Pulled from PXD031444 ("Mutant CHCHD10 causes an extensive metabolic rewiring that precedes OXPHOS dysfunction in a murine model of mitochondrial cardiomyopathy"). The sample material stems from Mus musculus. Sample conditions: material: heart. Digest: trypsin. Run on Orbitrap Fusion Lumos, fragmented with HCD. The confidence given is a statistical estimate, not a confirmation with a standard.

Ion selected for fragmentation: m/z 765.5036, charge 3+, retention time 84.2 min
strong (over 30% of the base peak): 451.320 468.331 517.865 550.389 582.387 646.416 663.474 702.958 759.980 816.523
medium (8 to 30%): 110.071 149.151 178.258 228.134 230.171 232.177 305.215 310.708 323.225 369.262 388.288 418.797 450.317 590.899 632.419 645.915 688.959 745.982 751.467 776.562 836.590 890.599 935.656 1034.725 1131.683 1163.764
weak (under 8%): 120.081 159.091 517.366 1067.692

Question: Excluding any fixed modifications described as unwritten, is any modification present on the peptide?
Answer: Yes. Modification(s): a TMTpro tag on the N-terminus, a TMTpro tag on K1 and a TMTpro tag on K12.

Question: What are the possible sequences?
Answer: {"(tmtpro)-K(tmtpro)VVVEQLNLLVK(tmtpro)": "99%"}

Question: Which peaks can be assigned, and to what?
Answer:
- 451.320: y1
- 550.389: y2
- 663.474: y3
- 776.562: y4
- 890.599: y5
- 369.262: b1 2+
- 836.590: b2
- 418.797: b2 2+
- 935.656: b3
- 468.331: b3 2+
- 1034.725: b4
- 517.865: b4 2+
- 1163.764: b5
- 582.387: b5 2+
- 646.416: b6 2+
- 702.958: b7 2+
- 759.980: b8 2+
- 816.523: b9 2+
- 751.467: b8-NH3 2+
- 228.134: LN internal
- 305.215: whole tag

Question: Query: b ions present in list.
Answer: b1, b2, b3, b4, b5, b6, b7, b8 and b9.

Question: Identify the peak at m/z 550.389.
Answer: The signal at m/z 550.389 corresponds to y2, namely the last 2 residues (VK), charge 1+.

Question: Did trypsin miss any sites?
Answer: Yes, 1: after K1.